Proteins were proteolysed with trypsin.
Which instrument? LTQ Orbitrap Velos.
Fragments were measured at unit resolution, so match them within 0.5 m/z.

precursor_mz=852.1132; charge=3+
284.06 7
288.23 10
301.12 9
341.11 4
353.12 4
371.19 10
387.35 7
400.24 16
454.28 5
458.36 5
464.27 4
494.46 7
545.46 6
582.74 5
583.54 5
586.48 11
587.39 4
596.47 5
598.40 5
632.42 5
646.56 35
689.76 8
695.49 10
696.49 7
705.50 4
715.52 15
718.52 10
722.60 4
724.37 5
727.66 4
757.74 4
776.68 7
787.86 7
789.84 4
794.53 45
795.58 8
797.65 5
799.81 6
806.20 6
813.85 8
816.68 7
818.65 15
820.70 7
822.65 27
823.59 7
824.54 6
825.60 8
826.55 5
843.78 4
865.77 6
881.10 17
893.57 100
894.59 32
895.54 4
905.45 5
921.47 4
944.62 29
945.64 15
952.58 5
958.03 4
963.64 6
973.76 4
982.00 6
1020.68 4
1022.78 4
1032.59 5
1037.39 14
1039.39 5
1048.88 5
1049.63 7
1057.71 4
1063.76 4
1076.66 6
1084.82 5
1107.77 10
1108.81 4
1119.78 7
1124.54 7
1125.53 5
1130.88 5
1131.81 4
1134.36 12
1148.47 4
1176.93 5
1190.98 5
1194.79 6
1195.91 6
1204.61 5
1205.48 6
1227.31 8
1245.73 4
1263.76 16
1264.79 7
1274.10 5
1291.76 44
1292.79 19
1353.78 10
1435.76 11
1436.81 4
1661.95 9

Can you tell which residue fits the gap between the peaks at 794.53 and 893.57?
Gap: 99.04 | Match: valine (V) | Residue mass: 99.07

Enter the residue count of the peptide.
23 residues in total.

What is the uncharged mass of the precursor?
2553.318 Da; that is (m/z − 1.00728) times 3.

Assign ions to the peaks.
288.23 -> y2 | 387.35 -> y3 | 458.36 -> y4 | 586.48 -> y5 | 715.52 -> y6 | 944.62 -> y8 | 1107.77 -> y9 | 1194.79 -> y10 | 1291.76 -> y11 | 646.56 -> y11++ | 1435.76 -> y13 | 718.52 -> y13++ | 1661.95 -> y15 | 881.10 -> y16++ | 301.12 -> b2 | 400.24 -> b3 | 596.47 -> b5 | 695.49 -> b6 | 794.53 -> b7 | 893.57 -> b8 | 1119.78 -> b10 | 1263.76 -> b12 | 632.42 -> b12++ | 806.20 -> b15++ | 1134.36 -> b21++ | 825.60 -> y7-H2O | 822.65 -> y15-H2O++ | 1245.73 -> b12-H2O | 587.39 -> y5 13C | 795.58 -> b7 13C | 894.59 -> b8 13C | 945.64 -> y8 13C | 1108.81 -> y9 13C | 1264.79 -> b12 13C | 1292.79 -> y11 13C | 1436.81 -> y13 13C

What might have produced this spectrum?
YHVPVVVVPEGSPSYTQEQAVLR, confident, 99%

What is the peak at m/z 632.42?
The peak at m/z 632.42 is the ion b12++, which here means the first 12 residues (YHVPVVVVPEGS), charge 2+.

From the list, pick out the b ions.
b2, b3, b5, b6, b7, b8, b10, b12, b15 and b21.

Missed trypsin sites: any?
Count: 0.